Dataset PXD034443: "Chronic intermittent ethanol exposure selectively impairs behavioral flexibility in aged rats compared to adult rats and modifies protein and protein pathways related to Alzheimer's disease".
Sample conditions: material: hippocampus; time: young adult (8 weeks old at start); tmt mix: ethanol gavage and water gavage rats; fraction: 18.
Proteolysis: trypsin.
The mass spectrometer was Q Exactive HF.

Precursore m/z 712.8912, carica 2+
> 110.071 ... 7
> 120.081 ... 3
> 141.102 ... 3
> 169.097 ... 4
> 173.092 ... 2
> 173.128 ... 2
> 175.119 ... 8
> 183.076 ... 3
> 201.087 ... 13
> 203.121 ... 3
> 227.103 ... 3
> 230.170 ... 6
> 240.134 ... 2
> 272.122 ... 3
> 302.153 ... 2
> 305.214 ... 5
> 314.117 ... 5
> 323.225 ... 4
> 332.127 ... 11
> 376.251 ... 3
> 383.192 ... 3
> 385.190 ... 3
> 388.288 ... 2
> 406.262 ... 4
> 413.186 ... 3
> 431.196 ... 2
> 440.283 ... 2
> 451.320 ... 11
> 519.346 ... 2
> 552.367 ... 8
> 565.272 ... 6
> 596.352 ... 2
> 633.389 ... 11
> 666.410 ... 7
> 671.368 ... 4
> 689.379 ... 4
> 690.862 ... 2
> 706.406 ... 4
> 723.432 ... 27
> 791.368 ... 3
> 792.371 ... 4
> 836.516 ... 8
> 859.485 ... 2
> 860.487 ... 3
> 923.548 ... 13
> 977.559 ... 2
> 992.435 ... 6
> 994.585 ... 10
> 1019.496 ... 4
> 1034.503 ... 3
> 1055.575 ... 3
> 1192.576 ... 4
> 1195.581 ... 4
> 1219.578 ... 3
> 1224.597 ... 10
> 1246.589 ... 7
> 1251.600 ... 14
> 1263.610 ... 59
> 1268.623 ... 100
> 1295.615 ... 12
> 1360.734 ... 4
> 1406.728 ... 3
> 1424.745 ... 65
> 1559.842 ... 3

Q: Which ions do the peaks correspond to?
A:
173.09: a2
183.08: b2-H2O
201.09: b2
302.15: AMV internal
305.21: intact tag
314.12: b3-H2O
332.13: b3
413.19: b4-H2O
431.20: b4
451.32: y1
552.37: y2
666.41: y3
706.41: y4-NH3
723.43: y4
836.52: y5
923.55: y6
977.56: y7-NH3
994.59: y7

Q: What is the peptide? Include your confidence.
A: EAMVASLGNTK(+304.21), 99%

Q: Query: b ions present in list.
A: b2, b3 and b4.

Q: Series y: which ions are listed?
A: y1, y2, y3, y4, y5, y6 and y7.

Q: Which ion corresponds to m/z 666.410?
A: Ion: y3. m/z: 666.410. Corresponds to the last 3 residues (NTK), charge 1+.

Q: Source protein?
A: Adenylate kinase 5 (Ak5, A0A8I6GL77), residues 502 to 512.